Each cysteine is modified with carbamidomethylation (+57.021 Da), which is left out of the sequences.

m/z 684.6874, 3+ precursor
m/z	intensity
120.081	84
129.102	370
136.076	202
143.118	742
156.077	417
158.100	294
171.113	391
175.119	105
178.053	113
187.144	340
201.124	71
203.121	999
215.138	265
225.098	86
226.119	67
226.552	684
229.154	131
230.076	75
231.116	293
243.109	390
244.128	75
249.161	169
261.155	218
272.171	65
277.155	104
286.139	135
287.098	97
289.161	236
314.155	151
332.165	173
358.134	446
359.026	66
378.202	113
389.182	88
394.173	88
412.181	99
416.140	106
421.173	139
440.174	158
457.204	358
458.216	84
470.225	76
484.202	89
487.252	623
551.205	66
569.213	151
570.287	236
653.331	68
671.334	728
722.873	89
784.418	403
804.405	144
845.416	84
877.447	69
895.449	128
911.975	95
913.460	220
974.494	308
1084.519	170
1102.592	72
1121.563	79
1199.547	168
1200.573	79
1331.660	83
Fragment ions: y2 +NK = 261.155, y4 +PE = 487.252, y4^2 = 244.128, y7 +YQV = 877.447, y8 +P = 974.494, y9 +K = 1102.592, y11 +ND = 1331.660, y12^2 +I = 722.873, y13^2 +Y = 804.405, b2 +MV = 231.116, b3 +T = 332.165, y1-H2O = 129.102, y4-NH3 = 470.225, y10-NH3 = 1200.573, b3-H2O = 314.155, a2 = 203.121, internal TIY = 378.202, internal PYQ = 389.182, Y immonium = 136.076
Suggested sequence: MVTIYINDKPYQVPENK
How sure: 0.99
Could also be: none in contention
Elemental formula: C93H146N22O28S | Calculated monoisotopic mass: 2051.0398 Da | Error: +0.3 ppm | Explained intensity: 31% | Backbone bonds with an ion: 10 of 16 | Residues whose order the peaks leave open: M1-V2, N7-D8, Y11-V13, P14-E15, N16-K17

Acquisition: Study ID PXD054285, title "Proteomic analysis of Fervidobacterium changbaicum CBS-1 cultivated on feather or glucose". Species sampled: Fervidobacterium changbaicum. The digesting enzyme was trypsin. The data come from Orbitrap Exploris 480.